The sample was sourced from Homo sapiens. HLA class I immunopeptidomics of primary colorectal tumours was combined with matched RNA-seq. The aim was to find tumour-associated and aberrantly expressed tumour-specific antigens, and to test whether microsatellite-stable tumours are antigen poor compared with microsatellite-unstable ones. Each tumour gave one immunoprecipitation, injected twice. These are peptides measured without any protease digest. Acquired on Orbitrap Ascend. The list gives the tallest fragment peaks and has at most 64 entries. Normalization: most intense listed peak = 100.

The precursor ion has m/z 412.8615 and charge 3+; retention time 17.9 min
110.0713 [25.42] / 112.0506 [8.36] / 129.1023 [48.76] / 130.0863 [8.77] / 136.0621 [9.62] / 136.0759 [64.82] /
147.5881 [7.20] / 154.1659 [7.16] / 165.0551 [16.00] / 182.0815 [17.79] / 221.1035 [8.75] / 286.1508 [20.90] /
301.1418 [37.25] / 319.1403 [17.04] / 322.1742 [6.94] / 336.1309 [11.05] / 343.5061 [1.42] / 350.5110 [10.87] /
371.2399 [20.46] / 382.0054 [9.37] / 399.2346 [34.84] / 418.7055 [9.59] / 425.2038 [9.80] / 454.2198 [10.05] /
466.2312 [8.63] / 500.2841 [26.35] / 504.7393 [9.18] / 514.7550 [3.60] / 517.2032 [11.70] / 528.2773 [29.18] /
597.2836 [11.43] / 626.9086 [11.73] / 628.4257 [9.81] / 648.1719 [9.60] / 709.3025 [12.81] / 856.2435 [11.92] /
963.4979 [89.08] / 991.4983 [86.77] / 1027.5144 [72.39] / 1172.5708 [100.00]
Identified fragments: b8-CH4SO (991.4983) | Imm-Y (136.0759) | b3 (399.2346) | b4 (528.2773) | a4 (500.2841) | Imm-H (110.0713) | b2 (286.1508) | a3 (371.2399) | y1 (182.0815) | y2 (319.1403) | y5 (709.3025) | y4-CH4SO (517.2032)
Putative peptide: RELEKDM[Oxidation]HY
Assignment confidence: 99%
Chemical formula: C52H81N15O18S; Error: +1.8 ppm; Bonds covered: 5 of 8; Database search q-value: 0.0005; Precursor neutral mass: 1235.563 Da; Order taken from the database: R1-E2, K5-M7